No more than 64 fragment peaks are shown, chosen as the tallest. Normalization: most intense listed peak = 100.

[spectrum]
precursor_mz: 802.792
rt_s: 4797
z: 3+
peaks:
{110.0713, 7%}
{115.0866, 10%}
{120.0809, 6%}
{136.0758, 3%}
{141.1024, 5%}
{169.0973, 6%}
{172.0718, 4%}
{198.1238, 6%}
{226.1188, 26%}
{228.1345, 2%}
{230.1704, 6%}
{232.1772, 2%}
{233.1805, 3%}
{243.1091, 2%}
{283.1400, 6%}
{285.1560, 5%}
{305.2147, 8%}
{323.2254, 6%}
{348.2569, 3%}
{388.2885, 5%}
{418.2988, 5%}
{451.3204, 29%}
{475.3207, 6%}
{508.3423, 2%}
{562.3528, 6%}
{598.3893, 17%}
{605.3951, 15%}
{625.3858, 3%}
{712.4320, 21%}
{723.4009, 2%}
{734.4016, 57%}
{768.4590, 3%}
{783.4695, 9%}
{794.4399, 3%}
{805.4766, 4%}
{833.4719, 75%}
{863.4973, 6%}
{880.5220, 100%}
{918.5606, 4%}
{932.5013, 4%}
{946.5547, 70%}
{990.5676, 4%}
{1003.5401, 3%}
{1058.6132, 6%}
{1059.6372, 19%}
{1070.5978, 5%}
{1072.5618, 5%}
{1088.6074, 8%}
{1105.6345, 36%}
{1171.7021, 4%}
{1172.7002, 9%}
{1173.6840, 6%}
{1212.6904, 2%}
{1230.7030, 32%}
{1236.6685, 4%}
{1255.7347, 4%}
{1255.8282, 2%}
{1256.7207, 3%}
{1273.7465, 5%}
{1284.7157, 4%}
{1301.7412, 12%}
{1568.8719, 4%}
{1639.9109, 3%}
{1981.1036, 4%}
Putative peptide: (tmtpro)-GLSGDVLINGAPQPANFK(tmtpro)
Match confidence: very strong, 98%
Modifications: a TMTpro tag on the N-terminus and a TMTpro tag on K18; Bond coverage: 14 of 17; Protein match: Broad substrate specificity ATP-binding cassette transporter ABCG2 (Abcg2, Q80W57); Residues: 100-117; Stretches of unproven order: G1-L2, G4-D5, P12-Q13
Peaks accounted for: y1 = 451.3204, y2 = 598.3893, y3 = 712.4320, y4 = 783.4695, y5 = 880.5220, y7 = 1105.6345, b2 = 475.3207, b3 = 562.3528, b5 = 734.4016, b6 = 833.4719, b7 = 946.5547, b8 = 1059.6372, b9 = 1173.6840, b10 = 1230.7030, b11 = 1301.7412, y5-NH3 = 863.4973, y7-NH3 = 1088.6074, b10-H2O = 1212.6904, b11-NH3 = 1284.7157, a6 = 805.4766, a7 = 918.5606, a11 = 1273.7465, internal AP-CO = 141.1024, internal AP = 169.0973, internal NG = 172.0718, internal PQ-CO = 198.1238, internal PQ = 226.1188, internal IN = 228.1345, internal NGA = 243.1091, internal PAN = 283.1400, internal ING = 285.1560, Imm-F = 120.0809, intact tag = 305.2147

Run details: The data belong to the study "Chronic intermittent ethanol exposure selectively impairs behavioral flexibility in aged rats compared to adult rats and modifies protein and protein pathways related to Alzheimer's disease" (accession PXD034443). In terms of species, the sample is from Rattus norvegicus. Conditions of this sample: material: hippocampus; time: aged (70 weeks old at start); tmt mix: ethanol gavage and water gavage rats; fraction: 9. Proteins were proteolysed with trypsin. Acquired on Q Exactive HF.